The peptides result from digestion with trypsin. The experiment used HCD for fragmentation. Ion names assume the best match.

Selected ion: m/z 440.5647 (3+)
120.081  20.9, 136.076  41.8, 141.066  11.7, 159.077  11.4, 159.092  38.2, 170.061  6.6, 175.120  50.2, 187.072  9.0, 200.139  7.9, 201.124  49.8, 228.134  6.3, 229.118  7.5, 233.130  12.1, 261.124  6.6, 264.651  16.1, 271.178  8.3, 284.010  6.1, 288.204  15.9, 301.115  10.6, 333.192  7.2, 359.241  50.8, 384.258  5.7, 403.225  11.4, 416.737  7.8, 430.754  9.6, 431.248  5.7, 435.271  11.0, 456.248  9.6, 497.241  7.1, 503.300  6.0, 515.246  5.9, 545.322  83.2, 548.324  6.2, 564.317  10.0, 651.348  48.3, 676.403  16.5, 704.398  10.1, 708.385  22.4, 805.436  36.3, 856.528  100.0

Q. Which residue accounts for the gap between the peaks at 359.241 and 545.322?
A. The gap equals 186.081 and corresponds to tryptophan (W), which has a residue mass of 186.079.

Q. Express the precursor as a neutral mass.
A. First m/z − 1.00728, then × 3: 1318.672 Da.

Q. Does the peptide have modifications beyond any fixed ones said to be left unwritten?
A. Yes, modified as follows: deamidation on Q2.

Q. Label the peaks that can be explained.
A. 175.120 [y1], 288.204 [y2], 359.241 [y3], 545.322 [y4], 708.385 [y5], 805.436 [y6], 403.225 [y6 2+], 187.072 [b2], 301.115 [b3], 515.246 [b5], 271.178 [y2-NH3], 264.651 [y4-NH3 2+], 497.241 [b5-H2O], 159.077 [a2], 200.139 [int. NL-CO], 228.134 [int. NL], 233.130 [int. PY-CO], 261.124 [int. PY], 136.076 [Y immonium], 159.092 [W immonium]

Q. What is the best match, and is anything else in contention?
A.
- GQ[+0.9840]NLTPYWALR: 90%
- GQN[+0.9840]LTPYWALR: 10%
These differ only in where the modification sits.

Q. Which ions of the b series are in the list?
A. b2, b3 and b5.

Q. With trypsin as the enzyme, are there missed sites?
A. It has none.